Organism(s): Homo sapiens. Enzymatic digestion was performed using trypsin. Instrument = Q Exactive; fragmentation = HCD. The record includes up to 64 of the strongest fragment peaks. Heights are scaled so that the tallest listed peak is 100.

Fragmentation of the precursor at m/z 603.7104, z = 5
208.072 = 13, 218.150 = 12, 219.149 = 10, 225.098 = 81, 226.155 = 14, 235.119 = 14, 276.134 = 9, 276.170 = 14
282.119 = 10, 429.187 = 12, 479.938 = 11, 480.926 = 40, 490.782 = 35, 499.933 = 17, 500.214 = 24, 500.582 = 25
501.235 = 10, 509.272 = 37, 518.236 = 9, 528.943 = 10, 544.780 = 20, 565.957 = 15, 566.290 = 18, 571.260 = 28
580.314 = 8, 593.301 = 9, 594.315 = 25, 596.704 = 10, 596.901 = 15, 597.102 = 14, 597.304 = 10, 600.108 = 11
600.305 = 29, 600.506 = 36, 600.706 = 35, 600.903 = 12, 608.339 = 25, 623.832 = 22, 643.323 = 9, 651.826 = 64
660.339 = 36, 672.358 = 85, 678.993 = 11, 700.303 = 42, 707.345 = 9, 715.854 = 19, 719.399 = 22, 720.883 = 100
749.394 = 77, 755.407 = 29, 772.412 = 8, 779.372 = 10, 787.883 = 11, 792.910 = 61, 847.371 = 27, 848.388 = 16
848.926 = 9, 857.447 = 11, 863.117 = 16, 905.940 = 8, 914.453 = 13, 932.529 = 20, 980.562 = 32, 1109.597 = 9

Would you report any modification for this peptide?
None.

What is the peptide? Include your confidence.
  SHGFAAEFKLVDQSGPPHEPKFVYQAK	0.99

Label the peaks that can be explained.
218.150: y2, 225.098: b2, 226.155: internal-PK, 235.119: internal-PH, 276.134: internal-GFA, 276.170: internal-FK, 282.119: b3, 429.187: b4, 480.926: y12^3+, 490.782: y8^2+, 499.933: y13^3+, 509.272: y4, 528.943: y14^3+, 544.780: b10^2+, 571.260: b6, 594.315: b11^2+, 600.108: p-H2O^5+, 600.305: p-NH3^5+, 600.506: p-NH3^5+ isotope, 600.706: p-NH3^5+ 2nd isotope, 600.903: p-NH3^5+ 3rd isotope, 608.339: y5, 623.832: y10^2+, 651.826: b12^2+, 672.358: y11^2+, 678.993: b19^3+, 700.303: b7, 707.345: b13-NH3^2+, 715.854: b13^2+, 720.883: y12^2+, 749.394: y13^2+, 755.407: y6, 772.412: y20^3+, 779.372: b15-NH3^2+, 787.883: b15^2+, 792.910: y14^2+, 847.371: b8, 905.940: y16-NH3^2+, 914.453: y16^2+, 980.562: y8, 1109.597: y9

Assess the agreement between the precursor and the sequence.
Using the theoretical m/z of 603.7090, one obtains an error of +2.3 ppm.

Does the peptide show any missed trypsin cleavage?
2, located after K9 and K21.

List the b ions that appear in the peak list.
b2, b3, b4, b6, b7, b8, b10, b11, b12, b13, b15 and b19.